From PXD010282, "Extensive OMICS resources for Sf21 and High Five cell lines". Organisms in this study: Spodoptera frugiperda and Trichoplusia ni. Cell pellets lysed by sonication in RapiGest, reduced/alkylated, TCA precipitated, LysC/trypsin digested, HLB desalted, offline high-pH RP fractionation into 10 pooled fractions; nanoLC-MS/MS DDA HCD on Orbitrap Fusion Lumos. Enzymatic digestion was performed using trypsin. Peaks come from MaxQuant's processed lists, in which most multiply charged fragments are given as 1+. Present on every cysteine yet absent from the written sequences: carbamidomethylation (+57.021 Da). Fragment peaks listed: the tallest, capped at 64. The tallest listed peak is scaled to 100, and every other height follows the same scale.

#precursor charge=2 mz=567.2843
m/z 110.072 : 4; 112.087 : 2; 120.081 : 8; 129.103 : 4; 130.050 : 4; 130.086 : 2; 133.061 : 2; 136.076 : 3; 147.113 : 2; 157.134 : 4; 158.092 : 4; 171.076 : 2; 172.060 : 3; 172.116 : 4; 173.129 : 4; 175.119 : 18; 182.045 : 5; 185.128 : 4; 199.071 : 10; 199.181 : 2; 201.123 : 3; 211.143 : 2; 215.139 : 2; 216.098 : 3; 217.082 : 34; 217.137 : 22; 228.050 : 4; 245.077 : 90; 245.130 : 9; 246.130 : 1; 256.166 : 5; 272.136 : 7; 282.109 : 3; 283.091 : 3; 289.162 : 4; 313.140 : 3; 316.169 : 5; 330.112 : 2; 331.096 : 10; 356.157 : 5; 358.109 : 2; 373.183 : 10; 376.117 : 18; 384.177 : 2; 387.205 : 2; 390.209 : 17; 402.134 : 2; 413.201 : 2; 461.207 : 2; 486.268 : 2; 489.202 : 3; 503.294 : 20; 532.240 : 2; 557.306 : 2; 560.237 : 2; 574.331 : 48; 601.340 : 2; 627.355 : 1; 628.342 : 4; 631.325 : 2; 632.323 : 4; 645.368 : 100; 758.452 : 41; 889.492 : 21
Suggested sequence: N[+0.9840]EMLAAITNR 0.50; alternatively N[+0.9840]EMLAALTNR 0.50
Measured neutral mass: 1132.554 Da
Marked peaks, assuming the first: 645.368 y6; 245.077 b2; 574.331 y5; 758.452 y7; 217.082 a2; 217.137 internal-ML-CO; 889.492 y8; 503.294 y4; 175.119 y1; 376.117 b3; 390.209 y3; 373.183 y3-NH3; 245.130 internal-ML; 272.136 y2-NH3; 316.169 internal-MLA; 256.166 internal-LAA; 185.128 internal-LA; 289.162 y2; 228.050 b2-NH3; 158.092 y1-NH3; 157.134 internal-LA-CO; 628.342 y6-NH3; 489.202 b4; 216.098 internal-TN; 387.205 internal-MLAA; 486.268 y4-NH3; 557.306 y5-NH3; 358.109 b3-H2O; 461.207 a4; 215.139 internal-IT; 532.240 a5; 112.087 imm R-NH3; 560.237 b5; 627.355 y6-H2O